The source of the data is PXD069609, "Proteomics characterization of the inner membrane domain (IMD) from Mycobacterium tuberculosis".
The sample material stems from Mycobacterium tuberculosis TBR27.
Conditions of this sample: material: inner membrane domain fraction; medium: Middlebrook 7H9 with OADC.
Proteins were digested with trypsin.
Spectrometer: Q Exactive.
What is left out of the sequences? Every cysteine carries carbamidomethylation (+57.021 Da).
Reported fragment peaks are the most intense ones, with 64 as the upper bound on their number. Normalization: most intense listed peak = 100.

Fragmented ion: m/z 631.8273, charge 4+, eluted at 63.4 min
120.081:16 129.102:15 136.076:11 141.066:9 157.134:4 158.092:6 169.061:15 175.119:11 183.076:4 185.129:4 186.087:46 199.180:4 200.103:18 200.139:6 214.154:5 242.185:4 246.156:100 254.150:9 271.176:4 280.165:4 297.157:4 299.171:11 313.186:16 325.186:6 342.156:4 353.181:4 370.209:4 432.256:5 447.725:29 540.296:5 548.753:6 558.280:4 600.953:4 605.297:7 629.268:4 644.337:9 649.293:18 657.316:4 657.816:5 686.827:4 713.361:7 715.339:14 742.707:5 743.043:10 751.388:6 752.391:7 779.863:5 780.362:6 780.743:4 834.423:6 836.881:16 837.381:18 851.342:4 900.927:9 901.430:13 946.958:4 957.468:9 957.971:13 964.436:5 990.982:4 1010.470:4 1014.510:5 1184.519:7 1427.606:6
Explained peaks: 175.119 is y1+, 246.156 is y2+, 447.725 is y7++, 548.753 is y9++, 605.297 is y10++, 686.827 is y11++, 715.339 is y12++, 779.863 is y13++, 836.881 is y14++, 900.927 is y15++, 600.953 is y15+++, 957.468 is y16++, 742.707 is y19+++, 186.087 is b2+, 299.171 is b3+, 370.209 is b4+, 169.061 is b2-NH3+, 353.181 is b4-NH3+, 158.092 is a2+, 271.176 is a3+, 157.134 is int IA-CO, 185.129 is int IA, 200.103 is int AQ, 242.185 is int LK, 313.186 is int IAQ, 120.081 is immonium F, 136.076 is immonium Y, 743.043 is y19+++ isotope, 780.362 is y13++ isotope, 837.381 is y14++ isotope, 901.430 is y15++ isotope, 957.971 is y16++ isotope
Possible peptides: {"ANIAQILKNEGYISDFRTEDAR": "99%"}
Modified residues: none
Molecular formula: C109H174N32O37
Theoretical neutral mass: 2523.2718 Da
Precursor mass error: +3.3 ppm
Matched intensity: 70%
Bonds covered: 14 of 21
Source protein: Small ribosomal subunit protein uS8 (rpsH, P9WH27)
Residues: 34-55
Organism: Mycobacterium tuberculosis
Measured neutral mass: 2523.280 Da
Residues the ladder does not order: A1-N2, Q5-I6, S14-D15, F16-D20